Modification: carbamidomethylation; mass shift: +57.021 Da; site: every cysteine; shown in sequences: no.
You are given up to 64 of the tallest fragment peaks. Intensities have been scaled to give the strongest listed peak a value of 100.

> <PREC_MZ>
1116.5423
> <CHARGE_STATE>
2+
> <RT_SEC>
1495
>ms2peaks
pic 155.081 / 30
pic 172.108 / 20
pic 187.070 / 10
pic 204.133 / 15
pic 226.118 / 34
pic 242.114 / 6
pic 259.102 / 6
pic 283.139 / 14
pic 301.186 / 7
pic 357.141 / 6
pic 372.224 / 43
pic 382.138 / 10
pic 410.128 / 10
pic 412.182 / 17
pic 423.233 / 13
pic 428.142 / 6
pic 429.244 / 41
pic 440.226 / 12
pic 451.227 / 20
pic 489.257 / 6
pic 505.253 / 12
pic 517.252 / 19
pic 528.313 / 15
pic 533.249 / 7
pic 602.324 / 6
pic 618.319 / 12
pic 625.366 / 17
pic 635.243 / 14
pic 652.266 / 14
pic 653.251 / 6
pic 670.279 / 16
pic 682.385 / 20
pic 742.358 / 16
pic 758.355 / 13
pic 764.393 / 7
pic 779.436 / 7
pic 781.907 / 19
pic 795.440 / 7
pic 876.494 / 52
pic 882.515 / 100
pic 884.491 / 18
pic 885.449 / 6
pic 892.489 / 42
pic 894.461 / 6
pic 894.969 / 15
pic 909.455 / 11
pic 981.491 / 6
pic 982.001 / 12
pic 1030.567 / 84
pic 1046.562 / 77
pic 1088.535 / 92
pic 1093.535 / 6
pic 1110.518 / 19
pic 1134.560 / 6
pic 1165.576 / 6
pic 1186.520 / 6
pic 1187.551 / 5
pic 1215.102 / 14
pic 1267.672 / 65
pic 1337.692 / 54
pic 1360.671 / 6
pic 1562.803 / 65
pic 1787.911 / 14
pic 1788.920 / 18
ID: GENGSPGAPGAPGHP(+15.99)GPPGPVGPAGK
Estimated confidence: toss-up
Also possible: GENGSPGAPGAPGHPGPP(+15.99)GPVGPAGK, long shot
Observed mass: 2231.070 Da
Peaks accounted for, taking the likeliest candidate:
- 204.133: y2
- 372.224: y4
- 429.244: y5
- 528.313: y6
- 625.366: y7
- 682.385: y8
- 779.436: y9
- 876.494: y10
- 1046.562: y12
- 1337.692: y15
- 1562.803: y18
- 781.907: y18(2+)
- 1787.911: y21
- 894.461: y21(2+)
- 187.070: b2
- 670.279: b8
- 1186.520: b14
- 428.142: b5-17
- 652.266: b8-18
- 653.251: b8-17
- 226.118: int(PGA)
- 242.114: int(GSP)
- 259.102: int(NGS)
- 283.139: int(GAPG)
- 451.227: int(PGAPGA)
- 517.252: int(PGAPGH)
- 1788.920: y21 13C

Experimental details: Sample from Homo sapiens. The study examines how intrinsic aging and photoaging change the proteomic composition of the human dermal extracellular matrix. Skin from six donors in two groups (likely young and aged) was sampled at the hip, the inner arm (sun-protected) and the forearm (sun-exposed). Each sample was split into sequential cellular, soluble ECM and insoluble ECM fractions, which were analysed separately. Digestion enzyme: trypsin. Recorded with HCD fragmentation (instrument: LTQ Orbitrap Velos).